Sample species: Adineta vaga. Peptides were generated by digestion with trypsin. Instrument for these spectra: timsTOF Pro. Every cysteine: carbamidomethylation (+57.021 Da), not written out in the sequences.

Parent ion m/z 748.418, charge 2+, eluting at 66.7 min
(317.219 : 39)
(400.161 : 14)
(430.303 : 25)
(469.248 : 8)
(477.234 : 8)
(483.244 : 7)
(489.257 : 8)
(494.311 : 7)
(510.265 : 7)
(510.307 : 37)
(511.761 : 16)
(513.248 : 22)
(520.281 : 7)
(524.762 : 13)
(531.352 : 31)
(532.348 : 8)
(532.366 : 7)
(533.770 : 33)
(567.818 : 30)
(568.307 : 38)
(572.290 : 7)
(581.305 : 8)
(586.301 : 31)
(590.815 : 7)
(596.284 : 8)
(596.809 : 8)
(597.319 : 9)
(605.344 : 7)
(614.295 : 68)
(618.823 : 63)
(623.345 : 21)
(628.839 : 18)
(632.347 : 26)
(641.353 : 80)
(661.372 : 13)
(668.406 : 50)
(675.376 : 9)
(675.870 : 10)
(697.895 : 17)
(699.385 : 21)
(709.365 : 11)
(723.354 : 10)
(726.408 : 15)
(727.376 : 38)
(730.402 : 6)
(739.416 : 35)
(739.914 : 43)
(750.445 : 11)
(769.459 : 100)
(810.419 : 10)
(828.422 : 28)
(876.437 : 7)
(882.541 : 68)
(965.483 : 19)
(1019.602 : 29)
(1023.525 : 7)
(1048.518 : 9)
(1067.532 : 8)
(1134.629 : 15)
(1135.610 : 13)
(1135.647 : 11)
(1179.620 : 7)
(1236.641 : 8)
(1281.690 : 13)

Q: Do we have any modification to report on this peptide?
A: No, nothing to report.

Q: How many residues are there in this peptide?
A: 13 residues.

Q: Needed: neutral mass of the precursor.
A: 1494.821 Da; that is (m/z − 1.00728) times 2.

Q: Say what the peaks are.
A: 769.459: y7 | 641.353: y11++ | 882.541: y8 | 614.295: b5 | 618.823: b11++ | 668.406: y6 | 739.914: parent-H2O++ isotope | 317.219: y3 | 727.376: b6 | 510.307: y9++ | 739.416: parent-H2O++ | 533.770: b9++ | 586.301: a5 | 531.352: y5 | 567.818: y10++ | 1019.602: y9 | 828.422: b7 | 632.347: y11-H2O++ | 430.303: y4 | 513.248: internal LFDH | 699.385: a6 | 965.483: b8 | 697.895: y12++ | 1134.629: y10 | 400.161: internal FDH | 1281.690: y11 | 524.762: b9-H2O++ | 709.365: b6-H2O | 810.419: b7-H2O | 1048.518: b9-H2O | 477.234: b4 | 489.257: internal HITH | 596.284: b5-H2O | 1236.641: b11 | 581.305: b10-H2O++ | 1179.620: b10 | 483.244: b8++

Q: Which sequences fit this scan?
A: {"TLFDHITHTLGIK": "confident, 99%"}

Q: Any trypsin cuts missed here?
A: No missed sites.

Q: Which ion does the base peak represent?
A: The ion observed at m/z 769.459 is y7. It represents the last 7 residues (THTLGIK), charge 1+.